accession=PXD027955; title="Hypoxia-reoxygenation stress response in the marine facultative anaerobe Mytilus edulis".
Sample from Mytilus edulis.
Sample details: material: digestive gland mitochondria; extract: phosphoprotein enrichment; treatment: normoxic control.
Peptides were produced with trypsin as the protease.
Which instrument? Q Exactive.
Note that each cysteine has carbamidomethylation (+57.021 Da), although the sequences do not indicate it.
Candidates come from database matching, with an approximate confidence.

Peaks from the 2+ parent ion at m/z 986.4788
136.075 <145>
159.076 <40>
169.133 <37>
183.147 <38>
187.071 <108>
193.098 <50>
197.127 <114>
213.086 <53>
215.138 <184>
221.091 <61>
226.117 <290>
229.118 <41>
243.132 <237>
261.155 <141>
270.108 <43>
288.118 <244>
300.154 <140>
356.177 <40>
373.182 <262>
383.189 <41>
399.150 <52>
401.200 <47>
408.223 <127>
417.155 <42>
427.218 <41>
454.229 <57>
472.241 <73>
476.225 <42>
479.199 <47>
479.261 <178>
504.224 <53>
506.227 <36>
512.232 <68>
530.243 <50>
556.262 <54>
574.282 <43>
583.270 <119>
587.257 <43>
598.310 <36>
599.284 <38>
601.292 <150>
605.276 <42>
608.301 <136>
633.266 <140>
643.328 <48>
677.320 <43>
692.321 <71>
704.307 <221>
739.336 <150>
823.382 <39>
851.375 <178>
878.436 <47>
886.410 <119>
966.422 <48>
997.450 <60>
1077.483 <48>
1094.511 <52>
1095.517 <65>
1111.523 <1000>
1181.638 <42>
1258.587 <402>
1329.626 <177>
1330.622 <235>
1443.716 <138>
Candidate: LETGELAFPQFMEAFNK (strong, 95%)
Mass error: -0.9 ppm; Share of listed intensity explained: 66%; Bond coverage: 12 of 16; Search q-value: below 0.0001; From protein: ACAD10 (MEDL_20494, A0A8S3RDD0); Protein's organism: Mytilus edulis
Fragment ions:
159.076	internal TG
187.071	internal GE
215.138	a(2)
226.117	internal PQ
243.132	b(2)
261.155	y(2)
270.108	internal ETG-H2O
288.118	internal ETG
300.154	internal GEL
383.189	b(4)-H2O
401.200	b(4)
408.223	y(3)
479.261	y(4)
504.224	internal PQFM
512.232	b(5)-H2O
530.243	b(5)
556.262	y(9)^2
608.301	y(5)
633.266	internal PQFME
643.328	b(6)
704.307	internal PQFMEA
739.336	y(6)
886.410	y(7)
997.450	y(8)-NH3
1111.523	y(9)
1258.587	y(10)
1329.626	y(11)
1330.622	y(11) M+1